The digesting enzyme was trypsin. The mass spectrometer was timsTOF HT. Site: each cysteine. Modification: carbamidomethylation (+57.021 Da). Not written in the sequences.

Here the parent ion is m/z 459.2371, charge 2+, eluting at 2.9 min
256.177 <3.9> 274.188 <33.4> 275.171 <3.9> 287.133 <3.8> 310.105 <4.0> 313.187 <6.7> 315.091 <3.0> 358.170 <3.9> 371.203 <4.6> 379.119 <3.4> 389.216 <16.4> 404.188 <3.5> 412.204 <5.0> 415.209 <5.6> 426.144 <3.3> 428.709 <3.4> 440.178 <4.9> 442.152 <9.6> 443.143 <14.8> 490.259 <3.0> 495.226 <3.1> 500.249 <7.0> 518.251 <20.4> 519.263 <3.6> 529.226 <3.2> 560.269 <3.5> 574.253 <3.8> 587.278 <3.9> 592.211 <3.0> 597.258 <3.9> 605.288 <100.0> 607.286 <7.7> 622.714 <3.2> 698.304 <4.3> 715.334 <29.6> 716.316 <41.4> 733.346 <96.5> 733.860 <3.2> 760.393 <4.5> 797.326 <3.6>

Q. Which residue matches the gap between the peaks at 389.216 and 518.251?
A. The separation is 129.035, consistent with glutamate (E) at residue mass 129.043.

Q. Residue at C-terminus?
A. Arginine, R.

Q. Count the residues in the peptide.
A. Its length is 8 residues.

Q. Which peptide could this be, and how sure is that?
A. ALQSEDVR
ID confidence: firm, 99%
Alternative assignments: none found

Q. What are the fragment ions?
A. 605.288: y5; 733.346: y6; 716.316: y6-NH3; 274.188: y2; 715.334: y6-H2O; 518.251: y4; 389.216: y3; 500.249: y4-H2O; 313.187: b3; 415.209: y7-NH3(2+); 371.203: y3-H2O; 358.170: y6-H2O(2+); 587.278: y5-H2O; 256.177: y2-H2O

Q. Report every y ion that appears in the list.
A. y2, y3, y4, y5 and y6.